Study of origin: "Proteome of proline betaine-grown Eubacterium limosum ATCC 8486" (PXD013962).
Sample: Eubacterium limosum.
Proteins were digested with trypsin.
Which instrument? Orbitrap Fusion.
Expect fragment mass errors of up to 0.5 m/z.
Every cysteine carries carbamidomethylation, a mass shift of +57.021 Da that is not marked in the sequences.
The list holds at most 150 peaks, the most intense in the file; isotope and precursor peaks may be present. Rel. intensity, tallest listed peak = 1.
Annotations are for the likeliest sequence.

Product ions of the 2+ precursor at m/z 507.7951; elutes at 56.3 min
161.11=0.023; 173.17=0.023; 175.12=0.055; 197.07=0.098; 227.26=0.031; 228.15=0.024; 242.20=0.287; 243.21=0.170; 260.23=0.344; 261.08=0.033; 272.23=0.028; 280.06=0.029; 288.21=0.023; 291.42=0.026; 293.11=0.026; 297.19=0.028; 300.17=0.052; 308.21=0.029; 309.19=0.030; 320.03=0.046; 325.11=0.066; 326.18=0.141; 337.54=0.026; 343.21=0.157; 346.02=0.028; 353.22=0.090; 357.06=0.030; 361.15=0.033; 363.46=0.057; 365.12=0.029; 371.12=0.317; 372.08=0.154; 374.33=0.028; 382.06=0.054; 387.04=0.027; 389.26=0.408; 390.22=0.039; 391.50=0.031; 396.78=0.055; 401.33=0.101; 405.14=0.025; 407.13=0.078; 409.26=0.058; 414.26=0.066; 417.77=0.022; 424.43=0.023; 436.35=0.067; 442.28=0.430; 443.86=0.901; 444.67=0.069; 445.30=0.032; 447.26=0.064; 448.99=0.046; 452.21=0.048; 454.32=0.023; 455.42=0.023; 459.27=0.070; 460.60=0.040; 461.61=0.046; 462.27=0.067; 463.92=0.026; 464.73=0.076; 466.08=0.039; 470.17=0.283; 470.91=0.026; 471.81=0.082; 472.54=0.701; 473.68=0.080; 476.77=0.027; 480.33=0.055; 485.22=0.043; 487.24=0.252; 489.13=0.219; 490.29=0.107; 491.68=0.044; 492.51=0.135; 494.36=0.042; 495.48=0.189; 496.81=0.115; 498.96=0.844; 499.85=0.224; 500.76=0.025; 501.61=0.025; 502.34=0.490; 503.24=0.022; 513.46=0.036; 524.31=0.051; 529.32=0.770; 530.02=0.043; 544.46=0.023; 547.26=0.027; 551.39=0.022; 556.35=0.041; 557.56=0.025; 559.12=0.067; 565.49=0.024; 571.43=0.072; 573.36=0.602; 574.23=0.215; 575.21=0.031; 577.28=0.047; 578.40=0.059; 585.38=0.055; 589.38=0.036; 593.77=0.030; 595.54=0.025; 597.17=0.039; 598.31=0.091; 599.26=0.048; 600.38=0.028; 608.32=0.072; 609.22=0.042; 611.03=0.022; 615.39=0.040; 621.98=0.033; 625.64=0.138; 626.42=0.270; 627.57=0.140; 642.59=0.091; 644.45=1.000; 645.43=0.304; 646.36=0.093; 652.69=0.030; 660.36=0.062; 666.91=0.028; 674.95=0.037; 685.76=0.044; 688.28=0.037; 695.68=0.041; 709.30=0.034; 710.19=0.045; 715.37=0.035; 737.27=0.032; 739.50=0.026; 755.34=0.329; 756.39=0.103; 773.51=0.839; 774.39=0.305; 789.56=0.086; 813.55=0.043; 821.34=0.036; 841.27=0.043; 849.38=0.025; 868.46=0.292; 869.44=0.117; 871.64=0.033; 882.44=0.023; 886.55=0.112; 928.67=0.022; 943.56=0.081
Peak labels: y2 = 260.23, y3 = 389.26, y4 = 502.34, y5 = 573.36, y6 = 644.45, y7 = 773.51, y8 = 886.55, y8^2 = 443.86, y9 = 943.56, y9^2 = 472.54, b3 = 242.20, b4 = 371.12, b5 = 442.28, b7 = 626.42, b8 = 755.34, b9 = 868.46, b4-H2O = 353.22, b7-H2O = 608.32, a4 = 343.21, precursor-H2O^2 = 498.96, y3 isotope = 390.22, y4 isotope = 503.24, y5 isotope = 574.23, b7 isotope = 627.57, y6 isotope = 645.43, y7 isotope = 774.39, b9 isotope = 869.44
Putative peptide: AGLEAALELK (prob. 99%)
Chemical formula: C45H79N11O15
Matched intensity: 56%
Measured neutral mass: 1013.576 Da
Residues the ladder does not order: none